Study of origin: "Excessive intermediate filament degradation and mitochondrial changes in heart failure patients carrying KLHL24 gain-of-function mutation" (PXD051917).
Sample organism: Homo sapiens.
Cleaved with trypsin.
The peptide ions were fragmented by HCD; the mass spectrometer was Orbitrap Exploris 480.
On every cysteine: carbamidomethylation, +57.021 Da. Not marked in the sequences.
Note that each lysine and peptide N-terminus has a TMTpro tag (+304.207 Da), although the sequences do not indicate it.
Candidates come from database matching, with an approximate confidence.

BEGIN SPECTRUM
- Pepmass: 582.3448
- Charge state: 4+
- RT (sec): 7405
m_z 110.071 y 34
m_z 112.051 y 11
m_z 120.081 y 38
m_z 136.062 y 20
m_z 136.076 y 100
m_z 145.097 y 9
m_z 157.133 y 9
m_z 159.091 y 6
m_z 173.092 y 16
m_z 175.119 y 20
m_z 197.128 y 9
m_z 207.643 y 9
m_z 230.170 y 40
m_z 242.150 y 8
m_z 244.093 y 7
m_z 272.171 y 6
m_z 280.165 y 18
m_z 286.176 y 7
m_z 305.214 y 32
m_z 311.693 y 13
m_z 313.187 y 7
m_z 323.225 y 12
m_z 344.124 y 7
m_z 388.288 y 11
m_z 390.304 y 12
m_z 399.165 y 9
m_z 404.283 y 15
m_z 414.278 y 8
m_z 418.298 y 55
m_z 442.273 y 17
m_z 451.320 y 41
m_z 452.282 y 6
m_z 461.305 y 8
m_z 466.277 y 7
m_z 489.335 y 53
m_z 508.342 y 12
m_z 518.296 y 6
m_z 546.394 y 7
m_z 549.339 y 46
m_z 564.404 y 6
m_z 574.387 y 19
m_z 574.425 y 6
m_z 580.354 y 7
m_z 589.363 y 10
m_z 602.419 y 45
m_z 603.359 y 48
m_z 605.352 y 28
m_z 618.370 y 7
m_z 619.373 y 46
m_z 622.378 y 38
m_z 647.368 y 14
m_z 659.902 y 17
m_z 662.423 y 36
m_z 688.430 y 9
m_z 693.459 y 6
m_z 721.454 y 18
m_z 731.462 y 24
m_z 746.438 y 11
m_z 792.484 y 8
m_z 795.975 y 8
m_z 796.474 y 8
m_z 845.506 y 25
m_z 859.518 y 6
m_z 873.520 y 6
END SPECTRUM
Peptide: LALENYITALQAVPPRPR - high, 99%
Modifications: only the fixed ones; Calculated monoisotopic mass: 2325.3493 Da; Cleavages seen: 11 of 17; Protein match: Amyloid-beta precursor protein (APP, P05067); Protein's organism: Homo sapiens; Neutral mass: 2325.350 Da; Residues whose order the peaks leave open: T8-Q11, A12-V13, P14-R16
Peak identities: 136.076 Imm-Y, 145.097 int. TA-CO, 173.092 int. TA, 175.119 y1, 197.128 int. VP, 242.150 int. LQ, 244.093 int. EN, 272.171 y2, 286.176 int. ITA, 305.214 tag ion, 311.693 y5++, 313.187 int. ALQ, 390.304 a1, 418.298 b1, 489.335 b2, 574.425 a3, 602.419 b3, 603.359 y11++, 605.352 y5-NH3, 622.378 y5, 659.902 y12++, 731.462 b4, 792.484 y7, 845.506 b5